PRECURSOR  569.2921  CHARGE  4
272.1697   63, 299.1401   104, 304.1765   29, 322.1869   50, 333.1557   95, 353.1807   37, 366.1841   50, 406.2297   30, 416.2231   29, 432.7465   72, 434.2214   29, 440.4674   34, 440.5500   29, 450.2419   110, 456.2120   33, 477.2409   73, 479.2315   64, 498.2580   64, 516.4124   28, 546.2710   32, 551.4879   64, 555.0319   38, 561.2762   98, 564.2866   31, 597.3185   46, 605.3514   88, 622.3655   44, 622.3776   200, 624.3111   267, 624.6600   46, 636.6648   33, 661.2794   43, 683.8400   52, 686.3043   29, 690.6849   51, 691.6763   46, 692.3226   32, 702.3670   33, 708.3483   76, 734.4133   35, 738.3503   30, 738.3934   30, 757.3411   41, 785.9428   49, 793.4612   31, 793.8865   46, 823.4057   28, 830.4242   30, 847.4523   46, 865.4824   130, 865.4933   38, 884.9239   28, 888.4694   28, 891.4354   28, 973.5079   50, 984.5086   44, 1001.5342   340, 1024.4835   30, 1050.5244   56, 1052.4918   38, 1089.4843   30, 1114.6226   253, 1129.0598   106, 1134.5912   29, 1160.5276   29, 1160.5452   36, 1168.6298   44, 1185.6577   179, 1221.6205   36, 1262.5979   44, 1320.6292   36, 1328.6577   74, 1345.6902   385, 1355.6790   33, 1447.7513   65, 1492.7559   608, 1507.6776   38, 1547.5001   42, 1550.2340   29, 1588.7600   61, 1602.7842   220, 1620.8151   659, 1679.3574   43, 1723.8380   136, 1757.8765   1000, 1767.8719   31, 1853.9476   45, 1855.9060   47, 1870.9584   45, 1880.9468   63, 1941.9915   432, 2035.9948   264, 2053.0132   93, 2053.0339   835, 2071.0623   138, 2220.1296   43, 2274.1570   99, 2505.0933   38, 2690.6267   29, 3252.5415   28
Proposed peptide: GFQALHQFC[Carbamidomethyl]ALHNQPPRPR
Probability correct: 0.99
PTMs: carbamidomethylation on C9 | Monoisotopic mass: 2273.1389 Da | Error: +0.2 ppm | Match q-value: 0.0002 | Source protein: Ubiquitin-like modifier-activating enzyme 1 (Uba1, Q02053) | Location: 332-350 | Organism: Mus musculus | Cleavage: one end was not made by the enzyme | Stretches of unproven order: N13-Q14, P15-R17
Interpreted peaks: 272.17 y2; 622.38 y5; 432.75 y7^2; 1001.53 y8; 1114.62 y9; 1185.66 y10; 1345.69 y11; 1492.76 y12; 498.26 y12^3; 1620.82 y13; 1757.88 y14; 1870.96 y15; 1941.99 y16; 690.68 y17^3; 555.03 y18^4; 333.16 b3; 1089.48 b9; 1160.53 b10; 1050.52 b18^2; 605.35 y5-NH3; 847.45 y7-NH3; 984.51 y8-NH3; 1168.63 y10-NH3; 1328.66 y11-NH3; 1853.95 y15-NH3; 2053.03 y17-NH3; 1507.68 b13-NH3; 2274.16 prec; 322.19 int(ALH); 450.24 int(QALH)

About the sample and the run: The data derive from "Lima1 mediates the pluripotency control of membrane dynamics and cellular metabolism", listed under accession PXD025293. The biological source of the sample is Mus musculus. Sample details: treatment: proximity-dependent biotinylation of Lima1 interactors; extract: anti-biotin antibody enrichment of biotinylated peptides. enzyme=trypsin. The instrument used was timsTOF Pro. Fragments with a clear isotope pattern were recalculated as singly charged ions.